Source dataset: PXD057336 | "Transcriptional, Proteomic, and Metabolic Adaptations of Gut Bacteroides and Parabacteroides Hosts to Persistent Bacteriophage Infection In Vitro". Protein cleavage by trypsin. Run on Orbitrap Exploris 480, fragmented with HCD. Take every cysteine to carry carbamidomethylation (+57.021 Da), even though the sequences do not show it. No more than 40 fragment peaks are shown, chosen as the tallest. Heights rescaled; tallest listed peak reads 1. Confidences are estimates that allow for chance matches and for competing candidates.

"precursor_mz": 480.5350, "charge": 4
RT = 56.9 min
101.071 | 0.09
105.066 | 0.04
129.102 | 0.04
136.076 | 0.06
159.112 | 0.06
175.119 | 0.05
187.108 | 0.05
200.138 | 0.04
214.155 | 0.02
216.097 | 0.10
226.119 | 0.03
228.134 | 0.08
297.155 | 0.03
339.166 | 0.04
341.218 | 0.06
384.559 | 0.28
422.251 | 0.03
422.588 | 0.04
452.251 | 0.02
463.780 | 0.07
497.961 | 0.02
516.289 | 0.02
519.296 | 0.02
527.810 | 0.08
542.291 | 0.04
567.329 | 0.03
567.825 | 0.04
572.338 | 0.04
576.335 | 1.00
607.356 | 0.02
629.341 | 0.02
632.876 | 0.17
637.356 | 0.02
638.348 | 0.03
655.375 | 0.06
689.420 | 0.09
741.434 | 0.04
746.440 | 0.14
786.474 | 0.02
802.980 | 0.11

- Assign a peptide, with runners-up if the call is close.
  VSQLNLLPQGKPEALRR, 0.99

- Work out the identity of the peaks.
  175.119 [y1] | 741.434 [y6] | 463.780 [y8++] | 527.810 [y9++] | 576.335 [y10++] | 384.559 [y10+++] | 632.876 [y11++] | 422.251 [y11+++] | 689.420 [y12++] | 746.440 [y13++] | 497.961 [y13+++] | 802.980 [y14++] | 607.356 [y16+++] | 187.108 [b2] | 542.291 [b5] | 655.375 [b6] | 519.296 [y9-NH3++] | 567.329 [y10-H2O++] | 567.825 [y10-NH3++] | 297.155 [b3-H2O] | 638.348 [b6-NH3] | 159.112 [a2] | 200.138 [internal LN-CO] | 216.097 [internal SQ] | 226.119 [internal PQ] | 228.134 [internal LN] | 341.218 [internal LNL] | 101.071 [immonium Q] | 422.588 [y11+++ M+1]

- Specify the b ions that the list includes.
  b2, b5 and b6.